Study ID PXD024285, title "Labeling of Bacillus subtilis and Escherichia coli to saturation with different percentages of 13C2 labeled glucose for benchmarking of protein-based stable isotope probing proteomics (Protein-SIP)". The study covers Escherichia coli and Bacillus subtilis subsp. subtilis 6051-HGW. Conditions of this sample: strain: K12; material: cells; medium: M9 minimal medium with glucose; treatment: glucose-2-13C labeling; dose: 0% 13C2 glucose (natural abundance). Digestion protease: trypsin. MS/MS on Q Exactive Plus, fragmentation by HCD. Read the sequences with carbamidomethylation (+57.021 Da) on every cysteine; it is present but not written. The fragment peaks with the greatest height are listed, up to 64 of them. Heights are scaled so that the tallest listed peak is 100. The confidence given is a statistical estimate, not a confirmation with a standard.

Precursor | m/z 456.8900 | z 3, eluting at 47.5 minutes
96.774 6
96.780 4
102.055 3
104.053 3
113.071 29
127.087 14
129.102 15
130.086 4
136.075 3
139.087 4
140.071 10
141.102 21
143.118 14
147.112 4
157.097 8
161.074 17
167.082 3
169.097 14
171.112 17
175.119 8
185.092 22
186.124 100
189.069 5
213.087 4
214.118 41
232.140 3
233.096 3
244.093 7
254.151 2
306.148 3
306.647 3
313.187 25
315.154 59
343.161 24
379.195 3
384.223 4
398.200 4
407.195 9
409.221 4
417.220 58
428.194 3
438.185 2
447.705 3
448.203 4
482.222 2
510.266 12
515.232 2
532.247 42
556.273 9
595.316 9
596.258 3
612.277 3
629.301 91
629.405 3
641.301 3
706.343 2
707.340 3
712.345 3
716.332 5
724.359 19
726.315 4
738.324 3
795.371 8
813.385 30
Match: NVVAGDPSPDGQGR - 0.99
Modifications: none; Molecular formula: C55H89N19O22; Explained intensity: 70%; Bond coverage: 10 of 13; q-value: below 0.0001; Protein match: Proline--tRNA ligase (proS, P16659); Protein's organism: Escherichia coli; Precursor neutral mass: 1367.648 Da; Order not fixed by the main ion series: N1-V2, G5-D6, G11-Q12
Assignments: 175.119 y1+, 232.140 y2+, 417.220 y4+, 532.247 y5+, 629.301 y6+, 315.154 y6++, 716.332 y7+, 813.385 y8+, 407.195 y8++, 214.118 b2+, 313.187 b3+, 384.223 b4+, 556.273 b6+, 612.277 y6-NH3+, 306.148 y6-H2O++, 795.371 y8-H2O+, 186.124 a2+, 143.118 VA-CO internal, 157.097 PS-CO internal, 167.082 PS-H2O internal, 171.112 VA internal, 185.092 PS internal, 213.087 DP internal, 244.093 AGD internal, 343.161 VAGD internal